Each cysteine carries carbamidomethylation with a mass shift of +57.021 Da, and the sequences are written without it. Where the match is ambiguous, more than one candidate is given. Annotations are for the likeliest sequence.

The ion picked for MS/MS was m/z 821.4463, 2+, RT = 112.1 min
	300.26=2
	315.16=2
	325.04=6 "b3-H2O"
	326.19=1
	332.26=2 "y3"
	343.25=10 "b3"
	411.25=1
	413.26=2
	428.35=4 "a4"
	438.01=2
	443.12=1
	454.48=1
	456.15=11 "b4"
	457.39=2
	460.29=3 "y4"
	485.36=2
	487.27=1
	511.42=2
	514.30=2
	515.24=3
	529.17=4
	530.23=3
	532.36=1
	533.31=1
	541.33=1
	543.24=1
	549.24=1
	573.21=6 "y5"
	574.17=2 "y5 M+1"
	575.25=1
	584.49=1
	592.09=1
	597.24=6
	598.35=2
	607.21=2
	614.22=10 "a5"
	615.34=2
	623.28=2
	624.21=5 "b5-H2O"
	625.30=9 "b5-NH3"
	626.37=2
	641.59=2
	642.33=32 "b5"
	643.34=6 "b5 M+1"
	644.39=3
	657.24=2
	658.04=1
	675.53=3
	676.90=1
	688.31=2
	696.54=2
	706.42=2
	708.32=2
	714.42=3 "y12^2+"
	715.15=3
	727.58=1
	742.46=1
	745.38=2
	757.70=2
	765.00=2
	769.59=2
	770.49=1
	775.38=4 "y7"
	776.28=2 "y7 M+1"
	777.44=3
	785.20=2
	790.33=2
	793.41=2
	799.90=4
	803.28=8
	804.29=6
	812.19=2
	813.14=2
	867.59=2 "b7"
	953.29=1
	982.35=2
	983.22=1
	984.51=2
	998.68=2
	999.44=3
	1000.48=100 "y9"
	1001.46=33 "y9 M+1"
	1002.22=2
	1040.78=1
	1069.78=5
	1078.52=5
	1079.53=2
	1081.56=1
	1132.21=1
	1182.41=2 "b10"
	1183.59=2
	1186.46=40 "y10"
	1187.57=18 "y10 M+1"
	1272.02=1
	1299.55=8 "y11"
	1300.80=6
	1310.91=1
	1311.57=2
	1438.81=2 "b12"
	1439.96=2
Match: ITQIWPQMALQQGK - 99%
PTMs: none
Elemental formula: C74H120N20O20S
Monoisotopic mass: 1640.8708 Da
Precursor error: +4.4 ppm
Bonds covered: 9 of 13
Protein match: Trehalose-6-phosphate phosphatase (otsB, P31678)
Residues: 150-163
Neutral mass: 1640.878 Da
Order taken from the database: I1-T2, P6-Q7, M8-A9, G13-K14

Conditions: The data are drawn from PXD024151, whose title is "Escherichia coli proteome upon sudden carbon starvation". In terms of species, the sample is from Escherichia coli. The sample: material: cells. Digestion: trypsin. The peptide ions were fragmented by CID; the mass spectrometer was LTQ Orbitrap Elite. The fragment scans are low resolution (about ±0.5 m/z).